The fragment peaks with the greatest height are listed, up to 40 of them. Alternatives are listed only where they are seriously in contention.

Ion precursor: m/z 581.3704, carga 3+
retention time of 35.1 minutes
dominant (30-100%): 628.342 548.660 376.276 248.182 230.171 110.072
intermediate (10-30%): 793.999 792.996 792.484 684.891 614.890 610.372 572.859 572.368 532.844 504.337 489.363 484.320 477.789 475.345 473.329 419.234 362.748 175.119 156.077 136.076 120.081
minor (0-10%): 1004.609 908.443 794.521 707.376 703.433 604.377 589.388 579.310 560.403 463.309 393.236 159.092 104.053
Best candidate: [TMT6plex]-HK[TMT6plex]PGFLDLK[TMT6plex] (probable, 95%)
Modifications: a TMT 6/10/11-plex tag on the N-terminus, a TMT 6/10/11-plex tag on K2 and a TMT 6/10/11-plex tag on K9
Formula: C74[13C]12H139N16[15N]3O18
Calculated monoisotopic mass: 1741.0859 Da
Precursor error: +2.0 ppm
Matched intensity: 37%
Backbone bonds with an ion: 4 of 8
Source protein: Talin 2 (Tln2, D3ZA84)
Location: 259-267
Protein's organism: Rattus norvegicus
Measured neutral mass: 1741.089 Da
Residues whose order the peaks leave open: H1-K2, P3-L6
Fragment ions: y1 at 376.276, cleaved tag at 230.171, imm. H at 110.072, y2 at 489.363, imm. F at 120.081, b2++ at 362.748, y3 at 604.377

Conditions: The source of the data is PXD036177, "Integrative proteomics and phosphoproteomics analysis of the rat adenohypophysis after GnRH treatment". The sample analysed here came from Rattus norvegicus. The sample: material: adenohypophysis; multiplexed conditions: negative control and GnRH (gonadorelin) treated. The enzyme used for digestion was trypsin. The measurements used Q Exactive HF as the mass spectrometer and HCD for fragmentation.